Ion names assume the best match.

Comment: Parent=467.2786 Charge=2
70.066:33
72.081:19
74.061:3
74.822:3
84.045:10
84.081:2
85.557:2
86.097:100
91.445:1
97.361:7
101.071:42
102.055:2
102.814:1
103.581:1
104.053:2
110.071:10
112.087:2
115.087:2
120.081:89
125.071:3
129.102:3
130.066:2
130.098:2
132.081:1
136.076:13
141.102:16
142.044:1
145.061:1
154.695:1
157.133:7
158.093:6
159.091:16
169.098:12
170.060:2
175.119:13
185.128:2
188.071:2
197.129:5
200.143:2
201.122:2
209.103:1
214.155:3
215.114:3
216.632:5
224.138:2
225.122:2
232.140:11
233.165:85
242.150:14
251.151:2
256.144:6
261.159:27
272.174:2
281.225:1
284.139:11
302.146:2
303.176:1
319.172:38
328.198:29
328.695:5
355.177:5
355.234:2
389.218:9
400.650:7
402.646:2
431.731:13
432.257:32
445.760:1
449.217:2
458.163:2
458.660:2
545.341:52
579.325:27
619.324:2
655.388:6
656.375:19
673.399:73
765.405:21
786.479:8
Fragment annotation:
- imm Q-NH3, 84.045
- imm L/I, 86.097
- imm Q, 101.071
- imm R-NH3, 112.087
- imm F, 120.081
- internal SG, 145.061
- y1-NH3, 158.093
- y1, 175.119
- internal LS, 201.122
- internal LQ-CO, 214.155
- y2-NH3, 215.114
- y4++, 216.632
- y2, 232.140
- a2, 233.165
- internal LQ, 242.150
- b2, 261.159
- y3-NH3, 302.146
- y3, 319.172
- y6-H2O++, 328.198
- internal LQL, 355.234
- b3, 389.218
- y4, 432.257
- y5, 545.341
- y6-H2O, 655.388
- y6-NH3, 656.375
- y6, 673.399
- y7, 786.479
Best match: FLQLLSGR (very strong)
Modified residues: none | Elemental formula: C43H72N12O11 | Calculated mass: 932.5444 Da | Backbone bonds with an ion: 7 of 7 | Observed mass: 932.543 Da

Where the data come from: The sample analysed here came from Paracoccus denitrificans SD1. Recorded for this sample: material: cells. Cleaved with trypsin. Instrument: Orbitrap Exploris 480; fragmentation: HCD.